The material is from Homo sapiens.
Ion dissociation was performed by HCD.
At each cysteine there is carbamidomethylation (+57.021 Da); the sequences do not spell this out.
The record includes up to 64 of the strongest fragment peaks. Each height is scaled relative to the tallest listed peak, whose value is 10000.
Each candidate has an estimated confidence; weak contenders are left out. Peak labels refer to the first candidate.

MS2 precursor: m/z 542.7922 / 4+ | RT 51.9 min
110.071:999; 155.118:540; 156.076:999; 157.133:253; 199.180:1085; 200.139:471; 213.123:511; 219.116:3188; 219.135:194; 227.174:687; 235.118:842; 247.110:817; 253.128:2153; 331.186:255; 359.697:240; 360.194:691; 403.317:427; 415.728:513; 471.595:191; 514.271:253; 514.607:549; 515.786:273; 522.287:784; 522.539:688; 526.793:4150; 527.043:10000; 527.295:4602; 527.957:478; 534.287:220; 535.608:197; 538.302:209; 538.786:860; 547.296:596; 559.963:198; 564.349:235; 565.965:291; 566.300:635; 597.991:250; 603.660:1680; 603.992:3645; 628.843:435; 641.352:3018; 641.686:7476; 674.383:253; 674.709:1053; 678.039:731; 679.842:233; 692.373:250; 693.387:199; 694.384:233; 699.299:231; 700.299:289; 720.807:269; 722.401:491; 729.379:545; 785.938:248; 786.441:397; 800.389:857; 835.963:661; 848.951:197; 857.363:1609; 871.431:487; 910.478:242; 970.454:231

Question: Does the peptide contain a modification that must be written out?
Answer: Yes, the peptide bears oxidation on M1.

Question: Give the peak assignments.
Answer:
m/z 527.043: precursor-CH4SO++++ iso1
m/z 527.295: precursor-CH4SO++++ iso2
m/z 526.793: precursor-CH4SO++++
m/z 219.116: a(2)
m/z 641.352: y(17)+++
m/z 253.128: y(2)
m/z 603.660: y(16)+++
m/z 110.071: Imm-H
m/z 156.076: y(1)
m/z 235.118: y(2)-H2O
m/z 247.110: b(2)
m/z 360.194: b(3)
m/z 729.379: b(13)-H2O++
m/z 415.728: y(7)++
m/z 722.401: y(13)++
m/z 565.965: y(15)+++
m/z 564.349: y(5)
m/z 693.387: y(6)
m/z 535.608: b(14)+++

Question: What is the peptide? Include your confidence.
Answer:
1. M[+15.9949]VIIDHGLQTLTHEVIVPH: very strong, 99%

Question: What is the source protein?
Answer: Splicing regulator ARVCF (ARVCF, O00192), residues 479 to 497.